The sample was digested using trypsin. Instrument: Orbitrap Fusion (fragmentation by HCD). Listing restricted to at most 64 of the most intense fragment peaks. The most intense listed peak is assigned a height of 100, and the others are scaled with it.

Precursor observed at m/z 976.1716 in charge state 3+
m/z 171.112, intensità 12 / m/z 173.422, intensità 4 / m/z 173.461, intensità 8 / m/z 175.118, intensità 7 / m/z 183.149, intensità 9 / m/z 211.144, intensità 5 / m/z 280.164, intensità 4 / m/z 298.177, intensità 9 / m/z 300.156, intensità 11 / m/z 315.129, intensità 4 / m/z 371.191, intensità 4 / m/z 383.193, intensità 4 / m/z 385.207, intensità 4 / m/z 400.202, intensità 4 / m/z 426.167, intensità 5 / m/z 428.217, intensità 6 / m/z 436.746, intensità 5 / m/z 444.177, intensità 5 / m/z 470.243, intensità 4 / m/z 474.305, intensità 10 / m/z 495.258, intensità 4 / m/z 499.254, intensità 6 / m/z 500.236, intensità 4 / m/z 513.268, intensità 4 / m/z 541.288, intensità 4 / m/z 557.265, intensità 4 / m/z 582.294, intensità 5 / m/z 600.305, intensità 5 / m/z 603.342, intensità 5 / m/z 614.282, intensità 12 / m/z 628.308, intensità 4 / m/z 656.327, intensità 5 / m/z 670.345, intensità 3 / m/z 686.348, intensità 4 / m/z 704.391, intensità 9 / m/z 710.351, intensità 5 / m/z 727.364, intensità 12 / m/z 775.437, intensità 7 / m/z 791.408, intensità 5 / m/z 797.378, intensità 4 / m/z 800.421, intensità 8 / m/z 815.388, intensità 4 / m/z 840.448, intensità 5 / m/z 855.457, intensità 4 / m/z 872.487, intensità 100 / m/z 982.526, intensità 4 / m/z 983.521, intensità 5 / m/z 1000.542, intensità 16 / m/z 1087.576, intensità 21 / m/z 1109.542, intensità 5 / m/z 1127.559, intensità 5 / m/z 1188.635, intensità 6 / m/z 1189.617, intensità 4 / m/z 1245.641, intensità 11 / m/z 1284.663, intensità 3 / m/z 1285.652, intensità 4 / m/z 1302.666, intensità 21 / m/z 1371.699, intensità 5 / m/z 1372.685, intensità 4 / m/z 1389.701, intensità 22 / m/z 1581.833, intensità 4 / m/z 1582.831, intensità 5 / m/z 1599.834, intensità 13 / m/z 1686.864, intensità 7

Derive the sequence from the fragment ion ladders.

The precursor appears at m/z 976.1716 with charge 3+; its neutral mass is 2925.493 Da.

y-ion ladder, read starting at the C-terminus, from H2O plus a proton (19.018):
y1 175.118: +156.100 = R
y? 474.305: +299.187 = a stretch that the mass alone does not identify
y? 603.342: +129.037 = E
y? 704.391: +101.049 = T
y? 775.437: +71.046 = A
y? 872.487: +97.050 = P
y? 1000.542: +128.055 = Q
y? 1087.576: +87.034 = S
y? 1188.635: +101.059 = T
y? 1245.641: +57.006 = G
y? 1302.666: +57.025 = G
y? 1389.701: +87.035 = S
y? 1599.834: +210.133 = a gap, perhaps L/I + P
y? 1686.864: +87.030 = S
Difference between MH+ and the last y ion: 1239.64 = a stretch that the mass alone does not identify

We read the b series from the N-terminus, starting from a proton (1.007):
b2 171.112: +170.105 = a gap, perhaps A + V, or G + L/I
b3 300.156: +129.044 = E
b4 371.191: +71.035 = A
b5 428.217: +57.026 = G
b6 499.254: +71.037 = A
b7 614.282: +115.028 = D
b8 727.364: +113.082 = L/I
b9 840.448: +113.084 = L/I
b? 1127.559: +287.111 = a gap, perhaps T + W

Across the two ladders, b 1127.559 to the complement of y 1686.864: 113.08 = L/I

These steps get as far as <gap 170.105>EAGADLL<gap 287.111>LS<gap 210.133>SGGTSQPATE<gap 299.187>R, leaving the gaps open. L is written for L/I.

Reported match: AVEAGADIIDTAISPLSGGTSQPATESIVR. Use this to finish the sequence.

170.105: AV, 170.106 by calculation
287.111: DTA, 287.112 by calculation
210.133: PL, 210.137 by calculation
299.187: SIV, 299.185 by calculation
Its calculated mass is 2925.493 Da, and the precursor gives 2925.493.

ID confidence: 99%
Labelled peaks: {"b2": 171.112, "y1": 175.118, "internal PL-CO": 183.149, "internal PL": 211.144, "internal ISP-H2O": 280.164, "internal ISP": 298.177, "b3": 300.156, "internal AGAD": 315.129, "b4": 371.191, "internal SPLS": 385.207, "b5": 428.217, "y8^2": 436.746, "y4": 474.305, "b6": 499.254, "internal PLSGGT": 513.268, "y5": 603.342, "b7": 614.282, "y14-H2O^2": 686.348, "y6": 704.391, "b8": 727.364, "y7": 775.437, "y16-H2O^2": 791.408, "y16^2": 800.421, "b9": 840.448, "y8-NH3": 855.457, "y8": 872.487, "y9-H2O": 982.526, "y9-NH3": 983.521, "y9": 1000.542, "y10": 1087.576, "b12-H2O": 1109.542, "b12": 1127.559, "y11": 1188.635, "y12": 1245.641, "y13-H2O": 1284.663, "y13-NH3": 1285.652, "y13": 1302.666, "y14-H2O": 1371.699, "y14-NH3": 1372.685, "y14": 1389.701, "y16-H2O": 1581.833, "y16-H2O+i": 1582.831, "y16": 1599.834, "y17": 1686.864}